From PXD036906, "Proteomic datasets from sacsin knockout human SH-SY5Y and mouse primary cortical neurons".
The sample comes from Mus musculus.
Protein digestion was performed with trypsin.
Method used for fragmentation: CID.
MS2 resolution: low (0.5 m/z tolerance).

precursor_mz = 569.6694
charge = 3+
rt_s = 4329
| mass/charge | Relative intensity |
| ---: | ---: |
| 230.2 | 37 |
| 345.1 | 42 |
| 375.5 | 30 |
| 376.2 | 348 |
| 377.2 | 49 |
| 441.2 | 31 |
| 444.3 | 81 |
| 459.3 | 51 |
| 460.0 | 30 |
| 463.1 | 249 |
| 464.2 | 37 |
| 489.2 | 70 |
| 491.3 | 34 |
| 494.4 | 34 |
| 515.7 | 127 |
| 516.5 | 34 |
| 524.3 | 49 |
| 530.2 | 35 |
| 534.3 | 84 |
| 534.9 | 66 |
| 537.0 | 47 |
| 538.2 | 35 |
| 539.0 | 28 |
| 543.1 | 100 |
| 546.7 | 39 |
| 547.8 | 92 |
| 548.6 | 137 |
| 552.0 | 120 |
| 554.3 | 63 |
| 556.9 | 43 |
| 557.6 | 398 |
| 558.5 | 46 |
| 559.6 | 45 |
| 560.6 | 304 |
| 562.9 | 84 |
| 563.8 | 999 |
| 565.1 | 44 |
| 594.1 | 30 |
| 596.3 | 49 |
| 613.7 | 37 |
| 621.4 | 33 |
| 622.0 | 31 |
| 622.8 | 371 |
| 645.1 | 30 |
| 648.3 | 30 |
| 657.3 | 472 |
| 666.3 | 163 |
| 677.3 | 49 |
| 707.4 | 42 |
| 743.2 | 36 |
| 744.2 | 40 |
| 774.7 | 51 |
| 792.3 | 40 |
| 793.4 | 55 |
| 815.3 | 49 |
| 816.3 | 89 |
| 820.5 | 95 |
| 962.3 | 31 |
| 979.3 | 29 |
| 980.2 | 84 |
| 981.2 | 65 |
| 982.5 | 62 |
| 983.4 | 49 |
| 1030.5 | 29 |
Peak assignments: {"376.2": "y1", "463.1": "y2", "677.3": "y4", "444.3": "y6^2", "820.5": "b6", "1030.5": "b8", "515.7": "b8^2", "622.8": "b10^2", "657.3": "b11-H2O^2", "563.8": "precursor-H2O^3", "377.2": "y1+i", "464.2": "y2+i"}
Possible sequences:
1. (tmt)-EATTSTPLLTSK(tmt) | 0.98
Monoisotopic mass: 1705.9868 Da
Precursor mass error: -0.2 ppm
Explained intensity: 46%
Cleavages seen: 4 of 11
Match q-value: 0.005
Protein match: Nuclear valosin-containing protein-like (Nvl, Q9DBY8)